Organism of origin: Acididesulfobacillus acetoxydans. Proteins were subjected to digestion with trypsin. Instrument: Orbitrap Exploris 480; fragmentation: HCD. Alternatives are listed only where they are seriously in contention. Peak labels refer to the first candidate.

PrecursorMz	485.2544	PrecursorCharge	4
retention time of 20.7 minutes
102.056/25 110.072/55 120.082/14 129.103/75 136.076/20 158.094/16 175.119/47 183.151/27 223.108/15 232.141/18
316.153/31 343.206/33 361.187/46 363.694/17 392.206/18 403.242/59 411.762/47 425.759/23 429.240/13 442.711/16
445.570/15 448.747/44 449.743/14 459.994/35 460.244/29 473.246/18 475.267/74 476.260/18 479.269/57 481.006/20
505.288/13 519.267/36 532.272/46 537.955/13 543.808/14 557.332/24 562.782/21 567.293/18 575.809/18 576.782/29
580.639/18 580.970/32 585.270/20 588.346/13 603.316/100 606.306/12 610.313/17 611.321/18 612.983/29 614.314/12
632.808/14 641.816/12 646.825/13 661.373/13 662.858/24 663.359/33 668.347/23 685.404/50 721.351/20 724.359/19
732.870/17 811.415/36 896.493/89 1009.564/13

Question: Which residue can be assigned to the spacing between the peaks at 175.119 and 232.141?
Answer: The residue matching the gap of 57.022 is glycine (G), residue mass 57.021.

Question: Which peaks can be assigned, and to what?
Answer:
175.119	y1+
232.141	y2+
361.187	y3+
603.316	y5+
632.808	y11++
811.415	b6+
519.267	b8++
575.809	b9++
611.321	b10++
668.347	b11++
732.870	b12++
158.094	y1-NH3+
567.293	b9-NH3++
724.359	b12-NH3++
102.056	a1+
481.006	precursor-NH3++++
110.072	H immonium
120.082	F immonium

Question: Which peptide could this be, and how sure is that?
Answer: EFLRQHPEIANEIEGR
Conf.: 0.99

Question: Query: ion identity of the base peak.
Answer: m/z 603.316 is assigned as y5+, that is, the last 5 residues (EIEGR), charge 1+.

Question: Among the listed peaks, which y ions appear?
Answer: y1, y2, y3, y5 and y11.

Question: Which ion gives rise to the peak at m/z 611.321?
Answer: The ion b10++ accounts for m/z 611.321: the first 10 residues (EFLRQHPEIA), charge 2+.

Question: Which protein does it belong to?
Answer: Protein RecA (recA, A0A8S0WQA3), residues 308 to 323.